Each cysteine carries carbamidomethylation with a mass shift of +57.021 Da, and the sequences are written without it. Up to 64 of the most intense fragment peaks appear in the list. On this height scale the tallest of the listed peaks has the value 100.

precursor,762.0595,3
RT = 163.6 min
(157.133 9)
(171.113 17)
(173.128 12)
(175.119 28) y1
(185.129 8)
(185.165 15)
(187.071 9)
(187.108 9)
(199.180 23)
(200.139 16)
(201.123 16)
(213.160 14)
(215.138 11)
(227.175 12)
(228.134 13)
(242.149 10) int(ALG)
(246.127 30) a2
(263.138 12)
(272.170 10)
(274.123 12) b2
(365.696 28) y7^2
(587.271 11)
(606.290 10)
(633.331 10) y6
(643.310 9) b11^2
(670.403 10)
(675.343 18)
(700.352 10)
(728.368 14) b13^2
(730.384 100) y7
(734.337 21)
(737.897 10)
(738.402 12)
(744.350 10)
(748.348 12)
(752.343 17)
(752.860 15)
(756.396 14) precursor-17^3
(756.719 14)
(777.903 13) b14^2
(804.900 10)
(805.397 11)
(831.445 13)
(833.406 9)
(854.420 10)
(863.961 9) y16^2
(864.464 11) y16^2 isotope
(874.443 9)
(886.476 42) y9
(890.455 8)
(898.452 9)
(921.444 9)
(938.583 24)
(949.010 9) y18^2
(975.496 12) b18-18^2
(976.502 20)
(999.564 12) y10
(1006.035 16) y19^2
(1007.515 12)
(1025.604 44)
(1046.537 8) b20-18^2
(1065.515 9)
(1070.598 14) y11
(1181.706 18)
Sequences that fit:
  CLNGLKETYIALGVPTQSAAR with a sodium ion in place of a proton (+21.982 Da); the site is not settled | fairly confident, 90%
Observed mass: 2283.157 Da

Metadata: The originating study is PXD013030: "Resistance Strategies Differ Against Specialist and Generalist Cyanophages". Sample conditions: organism: Synechococcus; treatment: cyanophage infection. The proteins were cleaved with trypsin. Mass spectrometer: Q Exactive. Fragmentation method: HCD.